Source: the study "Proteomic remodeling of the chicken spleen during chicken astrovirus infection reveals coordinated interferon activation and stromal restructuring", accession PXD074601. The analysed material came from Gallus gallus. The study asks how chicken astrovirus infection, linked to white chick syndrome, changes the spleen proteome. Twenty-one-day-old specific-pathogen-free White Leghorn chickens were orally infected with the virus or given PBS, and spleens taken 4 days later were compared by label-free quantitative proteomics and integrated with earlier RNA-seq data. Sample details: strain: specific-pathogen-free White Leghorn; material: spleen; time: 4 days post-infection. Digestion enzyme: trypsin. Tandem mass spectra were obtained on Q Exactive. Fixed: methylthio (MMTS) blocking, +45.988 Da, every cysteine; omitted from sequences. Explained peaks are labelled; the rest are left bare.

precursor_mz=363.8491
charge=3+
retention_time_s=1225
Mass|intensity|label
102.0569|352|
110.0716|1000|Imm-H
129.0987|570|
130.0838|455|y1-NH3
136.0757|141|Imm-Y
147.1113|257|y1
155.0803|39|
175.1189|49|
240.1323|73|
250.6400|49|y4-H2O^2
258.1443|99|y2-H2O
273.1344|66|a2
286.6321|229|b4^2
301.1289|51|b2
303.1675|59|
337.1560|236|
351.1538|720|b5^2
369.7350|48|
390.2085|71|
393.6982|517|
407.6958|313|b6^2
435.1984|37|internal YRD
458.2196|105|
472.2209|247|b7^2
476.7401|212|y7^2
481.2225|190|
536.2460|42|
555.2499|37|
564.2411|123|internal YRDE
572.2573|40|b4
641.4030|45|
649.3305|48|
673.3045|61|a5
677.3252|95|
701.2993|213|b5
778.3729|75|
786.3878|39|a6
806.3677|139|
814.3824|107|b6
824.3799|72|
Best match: HYRDELEK
Chance of being right: 99%
PTMs: none
Chemical formula: C47H72N14O16
Theoretical neutral mass: 1088.5251 Da
Precursor mass error: +0.4 ppm
Intensity explained: 61%
Taxon: Gallus gallus
Precursor neutral mass: 1088.525 Da